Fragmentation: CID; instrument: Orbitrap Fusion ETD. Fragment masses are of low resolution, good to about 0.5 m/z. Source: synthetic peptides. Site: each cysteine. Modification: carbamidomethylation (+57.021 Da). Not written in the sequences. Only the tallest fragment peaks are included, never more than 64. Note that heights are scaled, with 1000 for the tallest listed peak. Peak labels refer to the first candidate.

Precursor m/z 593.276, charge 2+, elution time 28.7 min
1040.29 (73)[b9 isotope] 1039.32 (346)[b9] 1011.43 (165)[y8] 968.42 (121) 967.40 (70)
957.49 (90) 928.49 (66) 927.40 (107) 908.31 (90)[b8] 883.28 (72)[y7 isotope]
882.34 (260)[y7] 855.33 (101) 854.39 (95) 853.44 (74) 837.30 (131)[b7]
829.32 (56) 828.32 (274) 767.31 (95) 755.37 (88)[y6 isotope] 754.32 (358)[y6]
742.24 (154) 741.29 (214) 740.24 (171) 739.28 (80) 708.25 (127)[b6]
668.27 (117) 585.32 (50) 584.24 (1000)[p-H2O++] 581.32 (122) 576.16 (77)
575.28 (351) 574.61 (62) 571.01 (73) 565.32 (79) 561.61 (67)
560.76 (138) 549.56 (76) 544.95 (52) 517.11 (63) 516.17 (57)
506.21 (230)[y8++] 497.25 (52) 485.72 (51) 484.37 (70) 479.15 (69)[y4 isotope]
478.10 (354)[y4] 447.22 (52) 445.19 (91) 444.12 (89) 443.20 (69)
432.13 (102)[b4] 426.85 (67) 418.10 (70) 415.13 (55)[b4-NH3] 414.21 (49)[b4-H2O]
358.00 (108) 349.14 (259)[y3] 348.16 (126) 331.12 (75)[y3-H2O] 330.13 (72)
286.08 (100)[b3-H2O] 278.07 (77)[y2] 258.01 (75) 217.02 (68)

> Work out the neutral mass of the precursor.
The calculation (m/z − 1.00728) × 2 returns 1184.537 Da.

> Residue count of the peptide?
A total of 10 residues.

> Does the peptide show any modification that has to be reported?
No, there is none to report.

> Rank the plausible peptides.
1. SSEQYLEAMK - 99%

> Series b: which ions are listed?
b4, b6, b7, b8 and b9.

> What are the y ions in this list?
y2, y3, y4, y6, y7 and y8.

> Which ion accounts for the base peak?
Ion: p-H2O++. m/z: 584.24. Corresponds to the whole peptide after loss of water.

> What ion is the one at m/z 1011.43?
The identity of the m/z 1011.43 peak is y8: the last 8 residues (EQYLEAMK), charge 1+.